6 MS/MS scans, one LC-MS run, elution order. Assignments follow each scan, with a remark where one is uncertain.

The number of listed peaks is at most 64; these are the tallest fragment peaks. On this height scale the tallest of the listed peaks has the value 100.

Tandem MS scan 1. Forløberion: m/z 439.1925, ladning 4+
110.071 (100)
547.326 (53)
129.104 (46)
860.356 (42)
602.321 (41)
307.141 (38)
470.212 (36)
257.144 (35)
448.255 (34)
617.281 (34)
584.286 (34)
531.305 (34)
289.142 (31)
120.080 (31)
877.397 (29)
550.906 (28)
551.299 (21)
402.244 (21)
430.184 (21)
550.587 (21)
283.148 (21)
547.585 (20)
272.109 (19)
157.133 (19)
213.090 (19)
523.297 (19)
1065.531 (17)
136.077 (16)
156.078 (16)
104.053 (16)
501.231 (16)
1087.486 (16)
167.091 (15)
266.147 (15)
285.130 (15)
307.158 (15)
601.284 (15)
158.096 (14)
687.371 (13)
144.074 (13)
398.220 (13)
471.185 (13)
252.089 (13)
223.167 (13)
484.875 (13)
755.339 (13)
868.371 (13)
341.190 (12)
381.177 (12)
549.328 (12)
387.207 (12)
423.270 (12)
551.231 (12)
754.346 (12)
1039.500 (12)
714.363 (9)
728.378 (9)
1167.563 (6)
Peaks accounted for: {"110.07": "imm. H", "129.10": "y1-H2O+", "307.14": "y2+", "470.21": "y3+", "617.28": "y4+", "584.29": "y9++", "120.08": "imm. F", "136.08": "imm. Y", "104.05": "imm. M", "144.07": "a2+", "398.22": "int(IHF)", "754.35": "y5+", "1167.56": "y9+"}
Matches:
1. NGM[Oxidation]MHGDKIHFYC[Carbamidomethyl]K (possible)
2. NGMM[Oxidation]HGDKIHFYC[Carbamidomethyl]K (unlikely)
The site of the modification is ambiguous.

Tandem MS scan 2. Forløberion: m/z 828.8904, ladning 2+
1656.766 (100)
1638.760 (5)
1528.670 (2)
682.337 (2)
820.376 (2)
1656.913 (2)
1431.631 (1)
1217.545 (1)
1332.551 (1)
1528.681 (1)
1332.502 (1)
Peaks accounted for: {"1656.77": "prec+", "1528.67": "y12+", "682.34": "y5+", "820.38": "prec-NH3++", "1431.63": "y11+", "1217.55": "y9+", "1332.55": "y10+"}
Matches:
1. KPVDQYEDC[Carbamidomethyl]YLAR (probable)
Chemical formula: C72H109N19O24S; Monoisotopic mass: 1655.7614 Da; Mass error: +2.9 ppm; Bond coverage: 5 of 12; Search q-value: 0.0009; Protein match: Serotransferrin (Tf, Q921I1); Position in protein: 252-264; Species: Mus musculus; Stretches of unproven order: Q5-D8, C9-R13

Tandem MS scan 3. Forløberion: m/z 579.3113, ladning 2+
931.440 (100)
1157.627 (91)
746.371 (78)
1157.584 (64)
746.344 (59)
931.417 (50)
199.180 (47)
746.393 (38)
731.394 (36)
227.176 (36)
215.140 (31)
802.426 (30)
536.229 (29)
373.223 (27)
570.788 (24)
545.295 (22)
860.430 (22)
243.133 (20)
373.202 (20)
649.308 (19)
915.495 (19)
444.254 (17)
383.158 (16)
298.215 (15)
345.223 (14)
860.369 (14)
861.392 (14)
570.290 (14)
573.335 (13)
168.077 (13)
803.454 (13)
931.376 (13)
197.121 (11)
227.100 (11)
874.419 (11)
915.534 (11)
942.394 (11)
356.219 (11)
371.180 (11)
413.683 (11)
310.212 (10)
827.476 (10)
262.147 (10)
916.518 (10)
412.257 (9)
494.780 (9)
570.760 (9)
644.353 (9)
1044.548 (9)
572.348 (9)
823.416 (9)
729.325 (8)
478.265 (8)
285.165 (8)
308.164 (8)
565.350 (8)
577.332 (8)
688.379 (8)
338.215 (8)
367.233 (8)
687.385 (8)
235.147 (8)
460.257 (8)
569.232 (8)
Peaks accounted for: {"931.44": "y8+", "746.37": "y6+", "199.18": "a2+", "227.18": "b2+", "536.23": "y4+", "570.79": "prec-NH3++", "649.31": "y5+", "298.22": "b3+", "262.15": "y2+", "412.26": "b4+", "729.33": "y6-NH3+"}
Matches:
1. LIANPLC[Carbamidomethyl]NSR (probable)
Chemical formula: C48H84N16O15S; Monoisotopic mass: 1156.6023 Da; Mass error: +5.0 ppm; Bond coverage: 6 of 9; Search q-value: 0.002; Protein match: Factor VII-activating protease (Habp2, Q8K0D2); Position in protein: 469-478; Species: Mus musculus; Stretches of unproven order: C7-N8, S9-R10

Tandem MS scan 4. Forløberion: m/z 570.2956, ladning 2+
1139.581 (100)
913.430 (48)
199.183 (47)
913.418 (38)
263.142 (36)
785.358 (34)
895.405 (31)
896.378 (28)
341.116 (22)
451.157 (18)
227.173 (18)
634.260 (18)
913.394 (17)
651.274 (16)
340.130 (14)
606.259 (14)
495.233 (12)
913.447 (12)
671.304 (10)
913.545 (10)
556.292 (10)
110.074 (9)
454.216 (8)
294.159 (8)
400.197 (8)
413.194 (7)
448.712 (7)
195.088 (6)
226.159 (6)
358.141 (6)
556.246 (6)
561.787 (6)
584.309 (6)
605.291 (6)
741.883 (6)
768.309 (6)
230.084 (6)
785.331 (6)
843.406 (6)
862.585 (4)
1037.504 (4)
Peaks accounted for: -
Matches: not identified

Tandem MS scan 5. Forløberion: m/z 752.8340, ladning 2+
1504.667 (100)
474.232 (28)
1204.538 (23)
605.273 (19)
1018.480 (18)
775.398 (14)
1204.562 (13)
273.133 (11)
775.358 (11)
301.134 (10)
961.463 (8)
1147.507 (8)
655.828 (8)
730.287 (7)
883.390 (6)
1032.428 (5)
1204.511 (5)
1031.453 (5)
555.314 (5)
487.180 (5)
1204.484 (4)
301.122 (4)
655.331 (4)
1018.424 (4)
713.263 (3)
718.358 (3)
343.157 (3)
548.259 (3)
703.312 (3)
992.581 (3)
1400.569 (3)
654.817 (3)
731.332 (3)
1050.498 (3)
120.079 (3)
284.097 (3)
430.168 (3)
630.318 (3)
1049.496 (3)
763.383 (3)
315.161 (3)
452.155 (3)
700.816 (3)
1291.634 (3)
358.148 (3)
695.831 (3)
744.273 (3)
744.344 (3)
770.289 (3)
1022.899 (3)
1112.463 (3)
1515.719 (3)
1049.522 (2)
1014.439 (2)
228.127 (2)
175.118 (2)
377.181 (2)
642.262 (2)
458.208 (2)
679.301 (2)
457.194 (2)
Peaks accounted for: {"1504.67": "prec+", "474.23": "y4+", "1204.54": "y11+", "605.27": "y5+", "1018.48": "y9+", "273.13": "a2+", "301.13": "b2+", "961.46": "y8+", "1147.51": "y10+", "730.29": "b6+", "883.39": "b8-NH3+", "1031.45": "b9+", "713.26": "b6-NH3+", "718.36": "y6+", "358.15": "b3+", "770.29": "b7-NH3+", "175.12": "y1+", "377.18": "y3+"}
Matches:
1. NWGEGWGLMPSDR (confident)
Chemical formula: C66H93N19O20S; Monoisotopic mass: 1503.6565 Da; Mass error: -2.0 ppm; Bond coverage: 10 of 12; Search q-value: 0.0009; Protein match: Alpha-amylase 1 (Amy1, P00687); Position in protein: 294-306; Species: Mus musculus; Stretches of unproven order: N1-W2, S11-D12

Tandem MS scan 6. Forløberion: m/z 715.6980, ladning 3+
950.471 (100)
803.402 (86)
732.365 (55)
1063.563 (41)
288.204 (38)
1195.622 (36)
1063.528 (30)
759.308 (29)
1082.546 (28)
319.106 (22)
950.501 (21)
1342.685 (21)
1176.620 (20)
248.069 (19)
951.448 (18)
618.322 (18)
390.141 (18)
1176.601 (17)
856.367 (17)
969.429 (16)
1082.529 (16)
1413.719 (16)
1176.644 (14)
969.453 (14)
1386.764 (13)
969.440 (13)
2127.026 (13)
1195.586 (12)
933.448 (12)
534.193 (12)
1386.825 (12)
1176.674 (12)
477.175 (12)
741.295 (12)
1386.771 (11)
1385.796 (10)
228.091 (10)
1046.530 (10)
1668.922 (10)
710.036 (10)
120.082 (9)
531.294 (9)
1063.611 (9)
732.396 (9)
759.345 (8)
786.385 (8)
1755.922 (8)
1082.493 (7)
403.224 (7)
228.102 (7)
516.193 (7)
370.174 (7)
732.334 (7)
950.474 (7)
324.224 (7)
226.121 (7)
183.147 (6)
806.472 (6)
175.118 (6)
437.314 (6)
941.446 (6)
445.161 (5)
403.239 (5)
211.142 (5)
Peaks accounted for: {"950.47": "y8+", "803.40": "y7+", "732.37": "y6+", "1063.56": "y9+", "288.20": "y2+", "1195.62": "b12+", "759.31": "b8+", "319.11": "b3+", "1342.69": "b13+", "248.07": "b2+", "951.45": "b10-H2O+", "618.32": "y5+", "390.14": "b4+", "856.37": "b9+", "1082.53": "b11+", "1413.72": "b14+", "1176.64": "y10+", "969.44": "b10+", "933.45": "y8-NH3+", "534.19": "b6+", "477.18": "b5+", "741.30": "b8-H2O+", "1386.77": "y12+", "1046.53": "y9-NH3+", "1668.92": "y15+", "120.08": "imm. F", "531.29": "y4+", "786.39": "y7-NH3+", "1755.92": "y16+", "403.22": "y3+", "516.19": "b6-H2O+", "370.17": "int(SGPQ)", "226.12": "int(PQ)", "175.12": "y1+", "437.31": "int(PLLL)", "941.45": "a10+", "211.14": "int(PL)"}
Matches:
1. SC[Carbamidomethyl]AASGPQPLLLFANSQDIR (confident)
Chemical formula: C92H149N27O30S; Monoisotopic mass: 2144.0684 Da; Mass error: +1.7 ppm; Bond coverage: 17 of 19; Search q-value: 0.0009; Protein match: Pro-epidermal growth factor (Egf, P01132); Position in protein: 481-500; Species: Mus musculus; Stretches of unproven order: S1-C2, P7-Q8

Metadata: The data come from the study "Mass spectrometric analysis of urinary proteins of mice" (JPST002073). The sample was obtained from Mus musculus. Conditions of this sample: material: urine. Digested with trypsin. MS used: TripleTOF 5600.